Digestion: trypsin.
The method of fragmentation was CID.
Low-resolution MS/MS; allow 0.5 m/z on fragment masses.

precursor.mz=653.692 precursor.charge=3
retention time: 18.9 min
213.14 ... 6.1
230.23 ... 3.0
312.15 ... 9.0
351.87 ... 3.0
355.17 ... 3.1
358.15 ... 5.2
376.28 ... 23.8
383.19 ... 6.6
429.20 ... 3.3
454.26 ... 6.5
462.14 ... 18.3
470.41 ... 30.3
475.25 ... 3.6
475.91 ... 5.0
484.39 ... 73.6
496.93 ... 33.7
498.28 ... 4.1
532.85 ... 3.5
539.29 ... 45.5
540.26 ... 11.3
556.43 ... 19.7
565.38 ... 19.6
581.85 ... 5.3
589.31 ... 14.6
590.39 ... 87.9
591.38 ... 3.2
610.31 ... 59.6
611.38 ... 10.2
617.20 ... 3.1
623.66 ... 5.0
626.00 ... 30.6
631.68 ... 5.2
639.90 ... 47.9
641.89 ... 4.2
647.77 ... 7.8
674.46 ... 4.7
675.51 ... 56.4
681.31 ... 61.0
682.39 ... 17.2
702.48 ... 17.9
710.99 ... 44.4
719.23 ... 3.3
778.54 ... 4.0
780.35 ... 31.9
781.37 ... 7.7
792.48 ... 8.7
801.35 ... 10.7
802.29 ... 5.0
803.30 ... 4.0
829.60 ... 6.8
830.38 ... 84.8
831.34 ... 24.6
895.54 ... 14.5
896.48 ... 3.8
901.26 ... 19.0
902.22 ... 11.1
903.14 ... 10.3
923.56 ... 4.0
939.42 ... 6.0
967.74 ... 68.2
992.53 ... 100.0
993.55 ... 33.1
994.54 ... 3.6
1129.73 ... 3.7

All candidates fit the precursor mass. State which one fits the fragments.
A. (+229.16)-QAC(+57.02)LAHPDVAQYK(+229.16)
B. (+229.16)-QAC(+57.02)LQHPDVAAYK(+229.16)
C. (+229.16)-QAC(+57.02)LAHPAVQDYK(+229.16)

B

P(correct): 99%
Peaks accounted for: b1+ = 358.15, y1+ = 376.28, b2+ = 429.20, b6-H2O++ = 475.25, b6++ = 484.39, y7++ = 496.93, b7++ = 532.85, y2+ = 539.29, y2+ 13C = 540.26, y8-H2O++ = 556.43, y8++ = 565.38, b3+ = 589.31, b8++ = 590.39, y3+ = 610.31, y3+ 13C = 611.38, b9++ = 639.90, b10++ = 675.51, y4+ = 681.31, y4+ 13C = 682.39, b4+ or b11-NH3++ = 702.48, b11++ = 710.99, y5+ = 780.35, y5+ 13C = 781.37, b12++ or y12-H2O++ = 792.48, y12++ = 801.35, b5+ = 830.38, b5+ 13C = 831.34, y6+ = 895.54, y6+ 13C = 896.48, y7+ = 992.53, y7+ 13C = 993.55, y8+ = 1129.73